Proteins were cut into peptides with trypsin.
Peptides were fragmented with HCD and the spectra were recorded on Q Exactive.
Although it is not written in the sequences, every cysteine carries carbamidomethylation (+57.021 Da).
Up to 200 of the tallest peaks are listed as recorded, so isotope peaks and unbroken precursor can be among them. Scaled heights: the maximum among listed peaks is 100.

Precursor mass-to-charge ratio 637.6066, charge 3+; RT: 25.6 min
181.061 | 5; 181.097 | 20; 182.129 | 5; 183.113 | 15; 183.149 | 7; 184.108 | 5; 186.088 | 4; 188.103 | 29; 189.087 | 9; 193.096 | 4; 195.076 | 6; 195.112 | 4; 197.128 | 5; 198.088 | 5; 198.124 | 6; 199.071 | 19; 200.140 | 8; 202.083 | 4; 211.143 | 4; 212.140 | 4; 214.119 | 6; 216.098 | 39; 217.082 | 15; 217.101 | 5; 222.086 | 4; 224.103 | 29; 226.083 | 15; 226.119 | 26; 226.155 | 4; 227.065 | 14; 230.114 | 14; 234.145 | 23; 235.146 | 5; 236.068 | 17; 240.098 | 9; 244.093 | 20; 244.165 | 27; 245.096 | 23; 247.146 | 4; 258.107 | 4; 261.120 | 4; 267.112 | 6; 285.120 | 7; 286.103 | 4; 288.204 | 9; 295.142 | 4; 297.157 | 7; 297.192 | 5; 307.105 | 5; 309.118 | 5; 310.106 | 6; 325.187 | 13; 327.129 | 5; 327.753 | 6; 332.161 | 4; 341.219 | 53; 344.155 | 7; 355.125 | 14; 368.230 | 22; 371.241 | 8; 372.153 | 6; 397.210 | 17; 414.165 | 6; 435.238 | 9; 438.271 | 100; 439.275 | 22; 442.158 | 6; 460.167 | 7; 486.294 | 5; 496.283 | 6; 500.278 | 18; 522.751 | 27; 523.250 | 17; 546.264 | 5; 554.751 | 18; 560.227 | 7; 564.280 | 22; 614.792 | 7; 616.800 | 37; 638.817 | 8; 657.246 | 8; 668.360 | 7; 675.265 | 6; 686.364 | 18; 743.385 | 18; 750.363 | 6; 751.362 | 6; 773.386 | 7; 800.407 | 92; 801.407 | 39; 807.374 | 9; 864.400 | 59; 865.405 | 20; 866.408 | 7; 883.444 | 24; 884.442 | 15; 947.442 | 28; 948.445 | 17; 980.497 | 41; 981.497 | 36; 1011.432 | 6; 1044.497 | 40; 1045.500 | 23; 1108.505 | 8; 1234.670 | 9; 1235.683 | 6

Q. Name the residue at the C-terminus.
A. Arginine (R)

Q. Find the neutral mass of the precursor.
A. 1909.798 Da, found by subtracting 1.00728 from the m/z and multiplying the difference by 3.

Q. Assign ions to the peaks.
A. y2 +IR at 288.204; y3 +M(ox) at 435.238; y4 +E at 564.280; y5 +W at 750.363; y6 +G at 807.374; y7 +G at 864.400; y8 +M(ox) at 1011.432; y9 +P at 1108.505; y9 2+ at 554.751; b2 +NT at 216.098; b5 +SEQ at 560.227; b6 +D at 675.265; y3-CH4SO at 371.241; y4-H2O at 546.264; y5-CH4SO at 686.364; y6-CH4SO at 743.385; y7-CH4SO at 800.407; y8-CH4SO at 947.442; y9-CH4SO at 1044.497; y9-CH4SO 2+ at 522.751; b2-H2O at 198.088; b2-NH3 at 199.071; b3-H2O at 285.120; b3-NH3 at 286.103; b4-H2O at 414.165; b6-H2O at 657.246; a2 at 188.103; internal QDQ at 372.153; internal SEQD at 460.167; b2 isotope at 217.101; y9-CH4SO 2+ isotope at 523.250; y7-CH4SO isotope at 801.407; y7 isotope at 865.405; y7 2nd isotope at 866.408; y8-CH4SO isotope at 948.445; y9-CH4SO isotope at 1045.500

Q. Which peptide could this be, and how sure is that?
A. NTSEQDQPM(ox)GGWEM(ox)IR, 99%

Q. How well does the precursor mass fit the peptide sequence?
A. The calculated m/z equals 637.6051; accordingly, the error equals +2.4 ppm.